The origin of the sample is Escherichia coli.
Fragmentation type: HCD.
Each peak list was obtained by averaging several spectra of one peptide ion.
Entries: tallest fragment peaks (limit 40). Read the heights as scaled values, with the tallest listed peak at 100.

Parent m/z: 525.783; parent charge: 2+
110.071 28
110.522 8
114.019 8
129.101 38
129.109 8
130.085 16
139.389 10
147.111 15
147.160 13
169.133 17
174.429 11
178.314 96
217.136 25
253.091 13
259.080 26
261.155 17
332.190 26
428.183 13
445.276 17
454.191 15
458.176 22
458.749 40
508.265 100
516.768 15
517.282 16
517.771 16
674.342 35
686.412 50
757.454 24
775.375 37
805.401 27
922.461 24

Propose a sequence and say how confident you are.
KFNSELANK, probability 99%

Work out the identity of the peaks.
129.101 y1-H2O, 130.085 y1-NH3, 147.111 y1, 261.155 y2, 332.190 y3, 445.276 y4, 516.768 prec-H2O²⁺, 775.375 y7, 922.461 y8

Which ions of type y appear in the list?
y1, y2, y3, y4, y7 and y8.

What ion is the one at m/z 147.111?
The signal at m/z 147.111 is annotated y1: the last residue (K), charge 1+.